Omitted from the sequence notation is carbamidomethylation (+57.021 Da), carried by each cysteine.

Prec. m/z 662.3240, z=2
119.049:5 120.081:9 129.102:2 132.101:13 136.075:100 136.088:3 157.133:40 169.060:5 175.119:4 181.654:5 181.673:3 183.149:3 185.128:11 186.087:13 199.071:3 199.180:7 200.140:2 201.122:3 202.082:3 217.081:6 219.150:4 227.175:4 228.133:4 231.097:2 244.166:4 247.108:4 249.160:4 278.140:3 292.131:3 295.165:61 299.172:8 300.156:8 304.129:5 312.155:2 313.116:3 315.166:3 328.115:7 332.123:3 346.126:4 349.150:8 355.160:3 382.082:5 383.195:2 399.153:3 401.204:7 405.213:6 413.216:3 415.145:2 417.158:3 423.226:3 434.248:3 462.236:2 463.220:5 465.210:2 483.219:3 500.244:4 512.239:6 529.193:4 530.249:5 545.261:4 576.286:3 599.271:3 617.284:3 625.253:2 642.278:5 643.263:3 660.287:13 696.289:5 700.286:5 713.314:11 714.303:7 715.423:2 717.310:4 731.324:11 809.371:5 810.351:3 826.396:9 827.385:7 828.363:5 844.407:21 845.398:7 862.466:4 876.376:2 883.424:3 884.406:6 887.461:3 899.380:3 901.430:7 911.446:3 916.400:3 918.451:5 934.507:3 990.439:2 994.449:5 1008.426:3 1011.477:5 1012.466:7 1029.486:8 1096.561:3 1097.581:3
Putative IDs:
1. AIDTESNLGQYL (99%)
PTMs: none; Monoisotopic mass: 1322.6354 Da; Precursor error: -1.5 ppm; Explained intensity: 66%; Bond coverage: 10 of 11; Source protein: Proteasome-associated ATPase (mpa, P9WQN5); Taxon: Mycobacterium tuberculosis; Stretches of unproven order: A1-I2
Fragment ions:
| m/z | ion |
|---|---|
| 132.10 | y(1) |
| 136.08 | Imm-Y |
| 157.13 | a(2) |
| 185.13 | b(2) |
| 186.09 | int GQ |
| 199.07 | int DT-H2O |
| 200.14 | int NL-CO |
| 202.08 | int SN |
| 217.08 | int DT |
| 228.13 | int NL |
| 231.10 | int TE |
| 292.13 | int QY |
| 295.17 | y(2) |
| 299.17 | int LGQ |
| 300.16 | b(3) |
| 315.17 | int SNL |
| 328.12 | int DTE-H2O |
| 346.13 | int DTE |
| 349.15 | int GQY |
| 383.20 | b(4)-H2O |
| 401.20 | b(4) |
| 405.21 | y(3)-H2O |
| 413.22 | int NLGQ |
| 423.23 | y(3) |
| 462.24 | y(4)-H2O |
| 463.22 | y(4)-NH3 |
| 512.24 | b(5)-H2O |
| 530.25 | b(5) |
| 599.27 | b(6)-H2O |
| 617.28 | b(6) |
| 713.31 | b(7)-H2O |
| 714.30 | b(7)-NH3 |
| 731.32 | b(7) |
| 826.40 | b(8)-H2O |
| 827.39 | b(8)-NH3 |
| 844.41 | b(8) |
| 883.42 | b(9)-H2O |
| 884.41 | b(9)-NH3 |
| 901.43 | b(9) |
| 1011.48 | b(10)-H2O |
| 1012.47 | b(10)-NH3 |
| 1029.49 | b(10) |

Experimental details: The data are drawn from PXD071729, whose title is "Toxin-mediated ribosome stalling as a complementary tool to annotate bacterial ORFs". Biological source: Mycobacterium tuberculosis H37Rv. Digestion: trypsin. Recorded on Orbitrap Eclipse.